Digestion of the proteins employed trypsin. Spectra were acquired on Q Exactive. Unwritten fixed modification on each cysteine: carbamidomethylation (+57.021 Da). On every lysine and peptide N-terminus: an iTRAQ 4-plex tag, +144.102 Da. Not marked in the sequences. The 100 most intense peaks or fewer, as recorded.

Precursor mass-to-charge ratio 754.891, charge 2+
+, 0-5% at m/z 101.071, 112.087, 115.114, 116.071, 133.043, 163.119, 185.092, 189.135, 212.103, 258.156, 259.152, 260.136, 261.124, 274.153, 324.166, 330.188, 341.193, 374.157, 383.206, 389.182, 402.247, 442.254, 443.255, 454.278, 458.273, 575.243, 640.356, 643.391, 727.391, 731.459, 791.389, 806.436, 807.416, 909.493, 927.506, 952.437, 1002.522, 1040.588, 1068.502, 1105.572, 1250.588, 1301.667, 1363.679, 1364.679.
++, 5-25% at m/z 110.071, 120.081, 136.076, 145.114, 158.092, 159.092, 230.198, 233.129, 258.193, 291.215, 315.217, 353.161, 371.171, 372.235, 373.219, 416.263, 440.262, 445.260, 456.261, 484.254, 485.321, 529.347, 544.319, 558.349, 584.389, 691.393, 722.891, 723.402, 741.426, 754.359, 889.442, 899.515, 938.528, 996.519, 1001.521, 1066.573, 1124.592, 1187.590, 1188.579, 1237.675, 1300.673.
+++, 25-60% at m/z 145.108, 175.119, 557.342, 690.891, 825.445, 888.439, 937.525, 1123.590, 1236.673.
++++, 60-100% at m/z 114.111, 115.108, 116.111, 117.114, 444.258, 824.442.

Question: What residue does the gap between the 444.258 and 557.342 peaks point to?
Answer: The observed gap, 113.084, agrees with the residue mass of leucine or isoleucine (L/I), 113.084.

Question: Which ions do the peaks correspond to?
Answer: 175.119 (y1), 952.437 (y7), 258.193 (b1), 315.217 (b2), 444.258 (b3), 557.342 (b4), 741.426 (b6), 927.506 (b7), 1040.588 (b8), 158.092 (y1-NH3), 258.156 (y2-CH4SO), 791.389 (y6-CH4SO), 888.439 (y7-CH4SO), 1001.521 (y8-CH4SO), 1187.590 (y10-CH4SO), 909.493 (b7-H2O), 230.198 (a1), 416.263 (a3), 529.347 (a4), 899.515 (a7), 722.891 (p-CH4SO(2+)), 353.161 (internal PSW-H2O), 371.171 (internal PSW), 484.254 (internal LPSW), 112.087 (Imm-R-NH3), 159.092 (Imm-W), 145.108 (tag ion), 114.111 (tag reporter), 115.108 (tag reporter), 115.114 (tag reporter), 116.111 (tag reporter), 117.114 (tag reporter), 445.260 (b3 isotope), 558.349 (b4 isotope), 889.442 (y7-CH4SO isotope), 1002.522 (y8-CH4SO isotope)

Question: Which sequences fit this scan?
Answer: LGELPSWIM[Oxidation]M[Oxidation]R (99%)

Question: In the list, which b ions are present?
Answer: b1, b2, b3, b4, b6, b7 and b8.

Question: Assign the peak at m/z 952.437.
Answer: mz=952.437; ion=y7; description=the last 7 residues (PSWIMMR), charge 1+

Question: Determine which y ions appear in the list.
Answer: y1 and y7.

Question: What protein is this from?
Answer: ATP synthase F(0) complex subunit f, mitochondrial (Atp5mf, P56135), residues 17 to 27.